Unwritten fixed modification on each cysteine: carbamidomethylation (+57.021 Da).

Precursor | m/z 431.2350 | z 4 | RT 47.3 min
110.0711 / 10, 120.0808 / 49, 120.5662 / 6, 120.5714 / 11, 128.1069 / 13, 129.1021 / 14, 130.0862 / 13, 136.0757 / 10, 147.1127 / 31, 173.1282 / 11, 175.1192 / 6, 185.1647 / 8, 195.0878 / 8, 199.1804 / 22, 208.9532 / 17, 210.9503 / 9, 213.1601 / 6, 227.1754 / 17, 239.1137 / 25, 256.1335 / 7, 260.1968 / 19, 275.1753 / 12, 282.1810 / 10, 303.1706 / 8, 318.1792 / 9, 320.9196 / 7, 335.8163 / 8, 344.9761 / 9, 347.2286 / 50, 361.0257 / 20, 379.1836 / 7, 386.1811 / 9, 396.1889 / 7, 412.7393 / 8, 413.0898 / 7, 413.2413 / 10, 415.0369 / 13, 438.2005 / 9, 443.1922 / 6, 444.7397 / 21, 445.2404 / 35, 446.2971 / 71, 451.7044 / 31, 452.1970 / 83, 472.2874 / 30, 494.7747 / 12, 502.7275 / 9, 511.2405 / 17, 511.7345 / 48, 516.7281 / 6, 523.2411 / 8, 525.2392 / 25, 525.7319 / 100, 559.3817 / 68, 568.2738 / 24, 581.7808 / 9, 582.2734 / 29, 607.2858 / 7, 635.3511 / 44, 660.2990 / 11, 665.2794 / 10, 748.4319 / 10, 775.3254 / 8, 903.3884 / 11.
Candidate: THFHHN(+0.98)QFIIVSLK
Probability: 0.85
Could also be: THFHHNQ(+0.98)FIIVSLK 0.10
Too few site-determining ions to place the modification firmly.
PTMs: deamidation on N6
Chemical formula: C81H120N22O20
Precursor mass error: +3.5 ppm
Matched intensity: 54%
Bond coverage: 12 of 13
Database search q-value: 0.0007
Protein: Mitotic chromosome and X-chromosome-associated protein mix-1 (mix-1, Q09591)
Taxon: Caenorhabditis elegans
Ions assigned for the leading candidate:
110.0711 / 10 [Imm-H], 120.0808 / 49 [Imm-F], 120.5662 / 6 [?], 120.5714 / 11 [?], 128.1069 / 13 [?], 129.1021 / 14 [y1-H2O], 130.0862 / 13 [y1-NH3], 136.0757 / 10 [?], 147.1127 / 31 [y1], 173.1282 / 11 [?], 175.1192 / 6 [?], 185.1647 / 8 [internal IV-CO], 195.0878 / 8 [?], 199.1804 / 22 [internal II-CO], 208.9532 / 17 [?], 210.9503 / 9 [?], 213.1601 / 6 [internal IV], 227.1754 / 17 [internal II], 239.1137 / 25 [b2], 256.1335 / 7 [?], 260.1968 / 19 [y2], 275.1753 / 12 [?], 282.1810 / 10 [?], 303.1706 / 8 [?], 318.1792 / 9 [?], 320.9196 / 7 [?], 335.8163 / 8 [?], 344.9761 / 9 [?], 347.2286 / 50 [y3], 361.0257 / 20 [?], 379.1836 / 7 [?], 386.1811 / 9 [b3], 396.1889 / 7 [?], 412.7393 / 8 [?], 413.0898 / 7 [?], 413.2413 / 10 [?], 415.0369 / 13 [?], 438.2005 / 9 [?], 443.1922 / 6 [b7-H2O++], 444.7397 / 21 [?], 445.2404 / 35 [?], 446.2971 / 71 [y4], 451.7044 / 31 [?], 452.1970 / 83 [b7++], 472.2874 / 30 [?], 494.7747 / 12 [?], 502.7275 / 9 [?], 511.2405 / 17 [?], 511.7345 / 48 [?], 516.7281 / 6 [b8-H2O++], 523.2411 / 8 [b4], 525.2392 / 25 [?], 525.7319 / 100 [b8++], 559.3817 / 68 [y5], 568.2738 / 24 [?], 581.7808 / 9 [?], 582.2734 / 29 [b9++], 607.2858 / 7 [?], 635.3511 / 44 [?], 660.2990 / 11 [b5], 665.2794 / 10 [?], 748.4319 / 10 [?], 775.3254 / 8 [b6], 903.3884 / 11 [b7].

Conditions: This sample is of Caenorhabditis elegans origin. Conditions of this sample: treatment: BS3 cross-linking; dose: 0.5 mM BS3; extract: in-gel trypsin digest of cross-linked bands. Protease for the digest: trypsin. The mass spectrometer used for acquisition was Orbitrap Ascend.